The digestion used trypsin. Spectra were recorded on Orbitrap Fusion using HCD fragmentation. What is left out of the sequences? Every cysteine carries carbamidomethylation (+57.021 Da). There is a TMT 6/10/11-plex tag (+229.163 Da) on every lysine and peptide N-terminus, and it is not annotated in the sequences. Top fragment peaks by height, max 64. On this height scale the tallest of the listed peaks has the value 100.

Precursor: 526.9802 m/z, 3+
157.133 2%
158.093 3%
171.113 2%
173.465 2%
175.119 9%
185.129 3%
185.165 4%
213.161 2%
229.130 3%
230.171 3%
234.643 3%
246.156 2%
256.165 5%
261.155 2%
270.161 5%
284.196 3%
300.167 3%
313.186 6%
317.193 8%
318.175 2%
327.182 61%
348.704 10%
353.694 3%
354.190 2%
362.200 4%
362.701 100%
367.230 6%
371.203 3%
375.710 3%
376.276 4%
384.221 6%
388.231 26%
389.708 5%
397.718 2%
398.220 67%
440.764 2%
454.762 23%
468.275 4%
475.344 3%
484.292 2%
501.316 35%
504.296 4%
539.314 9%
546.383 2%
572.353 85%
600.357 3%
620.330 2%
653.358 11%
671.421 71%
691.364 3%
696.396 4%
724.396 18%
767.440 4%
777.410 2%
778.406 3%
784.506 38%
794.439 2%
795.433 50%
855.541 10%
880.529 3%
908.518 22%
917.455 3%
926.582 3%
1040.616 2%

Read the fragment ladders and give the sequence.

The neutral mass calculated from the precursor m/z 526.9802 and charge 3+ is 1577.919 Da.

Here is the y series, read from the C-terminus and starting from water plus a proton (19.018):
y1 175.119: +156.101 = R
y2 246.156: +71.037 = A
y3 317.193: +71.037 = A
y4 388.231: +71.038 = A
y5 501.316: +113.085 = L/I
y6 572.353: +71.037 = A
y7 671.421: +99.068 = V
y8 784.506: +113.085 = L/I
y9 855.541: +71.035 = A
y10 926.582: +71.041 = A
y11 1040.616: +114.034 = N
Subtract the last y ion from the whole peptide (MH+): 538.31 = an open gap

b ladder as read from the N-terminus, with a proton (1.007) as the base:
b1 367.230: +366.223 = H with the terminal +229.16
b2 468.275: +101.045 = T
b3 539.314: +71.039 = A
b4 653.358: +114.044 = N
b5 724.396: +71.038 = A
b6 795.433: +71.037 = A
b7 908.518: +113.085 = L/I

Peptide: HTANAALVALAAAR | calculated mass: 1577.920 Da. The mass differences alone cannot distinguish L from I.

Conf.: confident, 99%
Ion assignments: internal-AL-CO (157.13) | y(1)-NH3 (158.09) | internal-VA (171.11) | y(1) (175.12) | internal-AL (185.13) | internal-LV-CO (185.17) | internal-LV (213.16) | y(2)-NH3 (229.13) | whole tag (230.17) | b(2)++ (234.64) | y(2) (246.16) | internal-AAL (256.17) | b(3)-H2O++ (261.16) | b(3)++ (270.16) | internal-ALV (284.20) | y(3)-NH3 (300.17) | y(3) (317.19) | b(4)-H2O++ (318.18) | b(4)++ (327.18) | b(5)-H2O++ (353.69) | b(5)-NH3++ (354.19) | b(5)++ (362.70) | b(1) (367.23) | y(4)-NH3 (371.20) | y(4) (388.23) | b(6)-NH3++ (389.71) | b(6)++ (398.22) | b(7)++ (454.76) | b(2) (468.28) | y(5)-NH3 (484.29) | y(5) (501.32) | b(8)++ (504.30) | b(3) (539.31) | y(6) (572.35) | b(4) (653.36) | y(7) (671.42) | a(5) (696.40) | b(5) (724.40) | a(6) (767.44) | b(6)-NH3 (778.41) | y(8) (784.51) | b(6) (795.43) | y(9) (855.54) | b(7) (908.52) | y(10) (926.58) | y(11) (1040.62)